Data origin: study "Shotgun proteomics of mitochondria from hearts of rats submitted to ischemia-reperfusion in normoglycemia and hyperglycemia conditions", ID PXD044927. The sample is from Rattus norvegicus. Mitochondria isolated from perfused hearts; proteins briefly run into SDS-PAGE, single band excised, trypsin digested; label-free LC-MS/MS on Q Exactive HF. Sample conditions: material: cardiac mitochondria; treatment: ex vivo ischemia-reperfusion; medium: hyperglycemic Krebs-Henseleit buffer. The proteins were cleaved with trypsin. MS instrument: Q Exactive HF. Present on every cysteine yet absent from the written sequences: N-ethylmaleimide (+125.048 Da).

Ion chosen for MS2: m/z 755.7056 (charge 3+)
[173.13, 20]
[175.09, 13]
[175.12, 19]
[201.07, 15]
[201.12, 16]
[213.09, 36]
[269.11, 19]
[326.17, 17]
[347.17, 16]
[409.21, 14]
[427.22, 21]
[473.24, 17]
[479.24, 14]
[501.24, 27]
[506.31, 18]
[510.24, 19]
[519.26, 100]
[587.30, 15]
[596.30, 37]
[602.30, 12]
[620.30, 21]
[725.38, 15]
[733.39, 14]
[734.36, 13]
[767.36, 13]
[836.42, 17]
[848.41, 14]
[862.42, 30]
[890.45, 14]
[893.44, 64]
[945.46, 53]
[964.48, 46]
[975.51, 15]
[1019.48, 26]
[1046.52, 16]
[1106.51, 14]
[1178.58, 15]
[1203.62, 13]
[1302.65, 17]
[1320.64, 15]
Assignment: DDFRKELDSITPDITPGW(+31.99)K
Estimated confidence: low, 40%
Observed mass: 2264.095 Da
Marked peaks: 519.26 -> y4, 620.30 -> y5, 733.39 -> y6, 848.41 -> y7, 945.46 -> y8, 473.24 -> y8²⁺, 1046.52 -> y9, 1019.48 -> b8, 510.24 -> b8²⁺, 1106.51 -> b9, 1320.64 -> b11, 347.17 -> y2-H2O, 501.24 -> y4-H2O, 173.13 -> SI-CO internal, 201.12 -> SI internal, 213.09 -> PD internal, 326.17 -> PDI internal, 427.22 -> ITPD internal